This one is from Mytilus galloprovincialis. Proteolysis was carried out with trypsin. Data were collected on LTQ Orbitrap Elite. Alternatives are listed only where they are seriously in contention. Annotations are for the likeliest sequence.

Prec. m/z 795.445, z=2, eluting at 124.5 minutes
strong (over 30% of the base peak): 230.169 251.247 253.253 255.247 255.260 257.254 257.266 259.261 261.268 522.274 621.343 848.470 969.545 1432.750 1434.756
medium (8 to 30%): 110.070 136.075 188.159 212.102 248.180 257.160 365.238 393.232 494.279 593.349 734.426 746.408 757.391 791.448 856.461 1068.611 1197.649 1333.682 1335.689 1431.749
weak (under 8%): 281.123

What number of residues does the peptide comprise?
Residues: 13.

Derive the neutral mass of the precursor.
1588.875 Da, which is the difference m/z − 1.00728 multiplied by 2.

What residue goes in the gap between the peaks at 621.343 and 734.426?
Peak-to-peak difference 113.083; matches leucine or isoleucine (L/I), residue mass 113.084.

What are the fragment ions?
856.461 y9+
969.545 y10+
1068.611 y11+
1197.649 y12+
393.232 b1+
522.274 b2+
621.343 b3+
734.426 b4+
791.448 b5+
848.470 b6+
257.160 y2-NH3+
365.238 a1+
494.279 a2+
593.349 a3+
212.102 internal GGP
136.075 imm Y
230.169 whole tag

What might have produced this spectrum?
1. (+229.16)-YEVLGGPNSGLRV, probability 99%

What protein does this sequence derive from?
Tetraspanin (MGAL_10B025636, A0A8B6CPR0), residues 207 to 219.

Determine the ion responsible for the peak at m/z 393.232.
m/z: 393.232 | Ion: b1+ | Description: the first residue (Y), charge 1+

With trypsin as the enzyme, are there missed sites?
Yes; the enzyme missed 1, after R12.